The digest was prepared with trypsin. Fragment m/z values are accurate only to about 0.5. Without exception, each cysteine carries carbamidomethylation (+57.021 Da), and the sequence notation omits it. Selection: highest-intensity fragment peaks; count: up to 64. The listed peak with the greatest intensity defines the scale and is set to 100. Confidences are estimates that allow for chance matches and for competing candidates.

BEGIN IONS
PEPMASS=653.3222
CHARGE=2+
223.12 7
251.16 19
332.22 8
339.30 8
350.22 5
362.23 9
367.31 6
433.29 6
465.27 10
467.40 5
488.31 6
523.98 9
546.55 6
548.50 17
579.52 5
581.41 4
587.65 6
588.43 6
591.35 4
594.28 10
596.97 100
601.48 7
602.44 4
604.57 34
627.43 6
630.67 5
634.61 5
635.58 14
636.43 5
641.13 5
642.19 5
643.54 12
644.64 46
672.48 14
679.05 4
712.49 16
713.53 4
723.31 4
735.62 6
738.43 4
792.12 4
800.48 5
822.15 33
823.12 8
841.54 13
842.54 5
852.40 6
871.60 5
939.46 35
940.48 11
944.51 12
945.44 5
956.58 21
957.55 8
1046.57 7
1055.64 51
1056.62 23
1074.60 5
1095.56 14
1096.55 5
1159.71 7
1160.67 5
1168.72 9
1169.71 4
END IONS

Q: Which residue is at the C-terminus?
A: Lysine (K)

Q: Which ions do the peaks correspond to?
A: y11^2 at 596.97, prec-18^2 at 644.64, y8 at 939.46, b3-17 at 251.16, y10^2 at 548.50, y10 at 1095.56, b9 at 944.51, y8+i at 940.48, y3 at 362.23, a4 at 339.30, b11 at 1159.71, y7 at 852.40, b4 at 367.31, y10+i at 1096.55, b11+i at 1160.67, b9+i at 945.44, y5 at 591.35, y6 at 738.43

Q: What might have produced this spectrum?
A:
- LPGVSNFNDTNK - firm

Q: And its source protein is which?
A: Acyl-CoA oxidase (CHLRE_16g695100v5, A0A2K3CS90), residues 288 to 299.

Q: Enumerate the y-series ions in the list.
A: y3, y5, y6, y7, y8, y10 and y11.

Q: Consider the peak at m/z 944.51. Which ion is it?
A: The annotation at m/z 944.51 is b9, which stands for the first 9 residues (LPGVSNFND), charge 1+.

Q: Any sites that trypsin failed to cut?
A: No missed sites.